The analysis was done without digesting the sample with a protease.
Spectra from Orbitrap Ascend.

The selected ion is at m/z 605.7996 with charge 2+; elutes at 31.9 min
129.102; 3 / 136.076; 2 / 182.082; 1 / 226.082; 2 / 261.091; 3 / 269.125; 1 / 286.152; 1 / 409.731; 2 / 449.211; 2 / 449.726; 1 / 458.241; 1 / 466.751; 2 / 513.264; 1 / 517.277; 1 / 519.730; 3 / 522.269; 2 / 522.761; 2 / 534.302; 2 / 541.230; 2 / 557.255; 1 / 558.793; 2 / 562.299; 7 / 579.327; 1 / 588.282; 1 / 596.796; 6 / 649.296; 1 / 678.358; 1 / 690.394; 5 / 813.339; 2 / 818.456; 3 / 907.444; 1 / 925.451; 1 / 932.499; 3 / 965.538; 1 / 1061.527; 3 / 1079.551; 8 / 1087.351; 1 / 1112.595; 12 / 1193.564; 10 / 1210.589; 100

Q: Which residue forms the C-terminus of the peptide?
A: Methionine, i.e. M.

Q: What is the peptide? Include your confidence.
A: ERYLKQNEM (confident, 99%)

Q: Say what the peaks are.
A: Imm-Y (136.08), y2-H2O (261.09), b2-NH3 (269.13), b2 (286.15), b6++ (409.73), b3 (449.21), b7-NH3++ (458.24), b7++ (466.75), b8-H2O++ (522.27), b8-NH3++ (522.76), a4 (534.30), b4 (562.30), parent-H2O++ (596.80), y5 (649.30), b5 (690.39), b6 (818.46), y7-H2O (907.44), y7 (925.45), b7 (932.50), b8 (1061.53), parent (1210.59)

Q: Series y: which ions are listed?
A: y5 and y7.

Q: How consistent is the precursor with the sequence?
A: Calculated m/z: 605.7979; error: +2.8 ppm.

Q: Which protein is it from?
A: Methylcytosine dioxygenase TET2 (TET2, Q6N021), residues 368 to 376.